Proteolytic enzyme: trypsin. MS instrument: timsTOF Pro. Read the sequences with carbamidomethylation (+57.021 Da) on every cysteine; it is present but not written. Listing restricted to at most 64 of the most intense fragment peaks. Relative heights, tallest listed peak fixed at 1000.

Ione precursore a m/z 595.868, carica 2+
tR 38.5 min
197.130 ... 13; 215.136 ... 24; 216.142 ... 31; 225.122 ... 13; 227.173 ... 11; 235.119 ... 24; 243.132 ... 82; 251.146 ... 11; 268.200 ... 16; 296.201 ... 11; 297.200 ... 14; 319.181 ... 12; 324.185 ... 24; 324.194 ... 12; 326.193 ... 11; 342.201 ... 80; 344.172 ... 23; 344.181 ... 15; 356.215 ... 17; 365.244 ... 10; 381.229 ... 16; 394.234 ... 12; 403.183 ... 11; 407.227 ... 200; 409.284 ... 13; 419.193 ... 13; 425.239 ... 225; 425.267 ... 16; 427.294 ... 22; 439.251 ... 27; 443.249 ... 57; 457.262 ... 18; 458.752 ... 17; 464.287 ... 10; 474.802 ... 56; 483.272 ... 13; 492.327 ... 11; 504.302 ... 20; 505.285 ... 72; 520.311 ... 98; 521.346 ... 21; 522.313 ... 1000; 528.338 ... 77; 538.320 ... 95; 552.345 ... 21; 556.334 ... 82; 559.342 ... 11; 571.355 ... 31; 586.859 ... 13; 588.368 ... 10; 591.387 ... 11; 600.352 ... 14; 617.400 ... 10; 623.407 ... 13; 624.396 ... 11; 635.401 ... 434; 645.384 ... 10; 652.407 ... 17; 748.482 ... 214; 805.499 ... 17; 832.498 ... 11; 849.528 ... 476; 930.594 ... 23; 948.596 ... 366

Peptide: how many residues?
10 amino acid residues.

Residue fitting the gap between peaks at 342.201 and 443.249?
Spacing 101.048 -> threonine (T), residue mass 101.048.

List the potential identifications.
1. ELVTLIPHLR	0.99

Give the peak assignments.
215.14	a2
225.12	b2-H2O
227.17	LI internal
235.12	PH internal
243.13	b2
324.19	b3-H2O
342.20	b3
425.24	b4-H2O
443.25	b4
474.80	y8 2+
504.30	y4-H2O
505.29	y4-NH3
522.31	y4
528.34	a5
538.32	b5-H2O
556.33	b5
586.86	precursor-H2O 2+
635.40	y5
748.48	y6
832.50	y7-NH3
849.53	y7
930.59	y8-H2O
948.60	y8

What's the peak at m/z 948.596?
The ion y8 accounts for m/z 948.596: the last 8 residues (VTLIPHLR), charge 1+.

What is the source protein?
RNA polymerase EcfG family sigma factor sigT (sigT, A0A0H3CDS0), residues 22 to 31.

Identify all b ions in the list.
b2, b3, b4 and b5.

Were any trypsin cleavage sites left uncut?
No, none.